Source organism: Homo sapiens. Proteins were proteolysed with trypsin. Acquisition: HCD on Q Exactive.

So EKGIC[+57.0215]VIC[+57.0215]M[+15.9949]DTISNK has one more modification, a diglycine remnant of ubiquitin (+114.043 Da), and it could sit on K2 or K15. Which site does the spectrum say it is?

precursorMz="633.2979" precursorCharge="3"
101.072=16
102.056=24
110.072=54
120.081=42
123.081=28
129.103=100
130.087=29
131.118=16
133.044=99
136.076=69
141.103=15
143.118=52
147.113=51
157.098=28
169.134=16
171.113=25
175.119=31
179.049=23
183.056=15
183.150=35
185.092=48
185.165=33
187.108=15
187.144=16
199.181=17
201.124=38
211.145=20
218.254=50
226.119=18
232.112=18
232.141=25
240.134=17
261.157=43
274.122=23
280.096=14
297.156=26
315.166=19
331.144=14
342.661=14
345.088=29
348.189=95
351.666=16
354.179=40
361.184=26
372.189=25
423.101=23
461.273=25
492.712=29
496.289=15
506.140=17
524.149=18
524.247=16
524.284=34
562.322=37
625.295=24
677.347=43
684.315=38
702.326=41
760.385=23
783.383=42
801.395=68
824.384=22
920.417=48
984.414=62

For y3 at 348.189, b6 at 801.395 and y8 at 984.414, K2 gives a match and placement on K15 gives none. K2 bears the modification, and the peptide is EK[+114.0429]GIC[+57.0215]VIC[+57.0215]M[+15.9949]DTISNK.

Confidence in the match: 99%
Identified fragments: y1-H2O 129.103, imm. C(cam) 133.044, y3 348.189, b6 801.395, y8 984.414, y1 147.113, y8-CH4SO 920.417, y2 261.157, y6 677.347, b6-H2O 783.383, b5 702.326, b2-H2O 354.179, b5-H2O 684.315, y5 562.322, b4-H2O 524.284, y1-NH3 130.087, y8++ 492.712, int. ISN-H2O 297.156, y4 461.273, b2 372.189, a1 102.056, int. C[+57.0215]M[+15.9949]D 423.101, y7-CH4SO 760.385, y7 824.384, int. ISN 315.166, int. C[+57.0215]M[+15.9949]DT 524.149, b5++ 351.666, b5-H2O++ 342.661, int. GIC[+57.0215] 331.144